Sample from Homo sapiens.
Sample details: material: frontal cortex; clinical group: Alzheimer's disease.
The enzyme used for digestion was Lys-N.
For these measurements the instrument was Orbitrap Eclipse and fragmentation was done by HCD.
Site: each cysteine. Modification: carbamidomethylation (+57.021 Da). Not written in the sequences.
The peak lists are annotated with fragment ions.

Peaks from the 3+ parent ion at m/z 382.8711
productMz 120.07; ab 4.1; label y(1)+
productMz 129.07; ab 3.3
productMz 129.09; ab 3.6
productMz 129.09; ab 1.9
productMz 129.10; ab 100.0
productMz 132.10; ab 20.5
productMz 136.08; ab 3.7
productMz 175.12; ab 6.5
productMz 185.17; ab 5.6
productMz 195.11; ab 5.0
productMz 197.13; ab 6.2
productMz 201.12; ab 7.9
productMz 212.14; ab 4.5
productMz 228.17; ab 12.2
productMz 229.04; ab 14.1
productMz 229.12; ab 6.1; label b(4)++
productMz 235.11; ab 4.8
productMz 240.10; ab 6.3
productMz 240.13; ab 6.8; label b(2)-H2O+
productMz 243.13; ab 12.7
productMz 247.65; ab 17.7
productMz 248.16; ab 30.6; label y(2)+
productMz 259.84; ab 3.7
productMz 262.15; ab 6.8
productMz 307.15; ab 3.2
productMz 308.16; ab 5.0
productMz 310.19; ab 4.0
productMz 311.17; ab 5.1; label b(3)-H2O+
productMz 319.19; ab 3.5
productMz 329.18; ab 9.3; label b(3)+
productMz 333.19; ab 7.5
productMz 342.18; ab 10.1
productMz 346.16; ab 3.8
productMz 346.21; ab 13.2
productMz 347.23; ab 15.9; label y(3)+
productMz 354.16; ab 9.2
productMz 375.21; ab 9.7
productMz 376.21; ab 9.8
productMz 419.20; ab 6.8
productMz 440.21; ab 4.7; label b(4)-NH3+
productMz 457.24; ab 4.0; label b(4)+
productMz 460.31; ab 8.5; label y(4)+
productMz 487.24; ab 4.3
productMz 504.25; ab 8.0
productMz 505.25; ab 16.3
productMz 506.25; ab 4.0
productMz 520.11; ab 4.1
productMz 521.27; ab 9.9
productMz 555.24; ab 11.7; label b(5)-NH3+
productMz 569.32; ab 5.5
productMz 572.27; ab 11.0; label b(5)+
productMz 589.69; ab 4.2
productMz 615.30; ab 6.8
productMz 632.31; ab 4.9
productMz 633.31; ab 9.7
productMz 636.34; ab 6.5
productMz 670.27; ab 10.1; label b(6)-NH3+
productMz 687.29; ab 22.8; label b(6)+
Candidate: KEAQDDLVKT
Match probability: 0.99
Runners-up: -
Precursor error: -1.2 ppm
Bonds covered: 7 of 9
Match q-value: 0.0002
Protein: Ezrin (EZR, P15311)
Location: 450-459
Measured neutral mass: 1145.591 Da
Order not shown by the fragments: K1-A3